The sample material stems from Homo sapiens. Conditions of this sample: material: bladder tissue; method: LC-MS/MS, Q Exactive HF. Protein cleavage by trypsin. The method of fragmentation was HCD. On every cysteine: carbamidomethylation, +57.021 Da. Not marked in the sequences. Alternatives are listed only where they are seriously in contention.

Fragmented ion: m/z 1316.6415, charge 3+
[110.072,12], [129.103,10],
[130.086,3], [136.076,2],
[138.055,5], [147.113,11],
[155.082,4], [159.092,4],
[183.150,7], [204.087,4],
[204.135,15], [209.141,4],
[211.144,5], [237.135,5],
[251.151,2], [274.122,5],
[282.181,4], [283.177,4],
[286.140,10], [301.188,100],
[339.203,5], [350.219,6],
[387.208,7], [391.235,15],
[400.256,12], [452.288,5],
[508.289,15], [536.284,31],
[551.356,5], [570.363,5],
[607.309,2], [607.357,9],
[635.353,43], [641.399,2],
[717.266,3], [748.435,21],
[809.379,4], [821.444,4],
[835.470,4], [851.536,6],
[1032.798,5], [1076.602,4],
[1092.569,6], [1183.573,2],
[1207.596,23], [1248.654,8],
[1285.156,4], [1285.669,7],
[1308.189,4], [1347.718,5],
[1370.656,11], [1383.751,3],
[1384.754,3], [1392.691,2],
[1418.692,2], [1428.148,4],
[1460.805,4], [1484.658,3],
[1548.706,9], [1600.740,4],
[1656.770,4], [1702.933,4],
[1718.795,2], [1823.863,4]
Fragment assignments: 147.113: y1; 204.135: y2; 301.188: y3; 400.256: y4; 570.363: y6; 641.399: y7; 851.536: y9; 1370.656: y24²⁺; 1656.770: y29²⁺; 286.140: b3; 536.284: b5; 635.353: b6; 748.435: b7; 835.470: b8; 1092.569: b10; 1207.596: b11; 1418.692: b13; 1484.658: b25²⁺; 1823.863: b32²⁺; 129.103: y1-H2O; 130.086: y1-NH3; 283.177: y3-H2O; 1076.602: y11-NH3; 508.289: a5; 607.357: a6; 155.082: int PG; 183.150: int PL-CO; 209.141: int HV-CO; 211.144: int PL; 237.135: int HV; 251.151: int LH; 282.181: int PLA; 339.203: int QPL; 350.219: int LHV; 452.288: int PLAGL; 551.356: int PLAGLV; 110.072: H immonium; 136.076: Y immonium; 159.092: W immonium
Sequence: GDILHVISQEDPNWWQAYREGDEDNQPLAGLVPGK via the M+1 peak
Conf.: highly likely
PTMs: none
Calculated monoisotopic mass: 3945.8922 Da
Share of listed intensity explained: 78%
Protein: Protein PALS1 (PALS1, Q8N3R9)
Observed mass: 3946.903 Da (M+1 peak)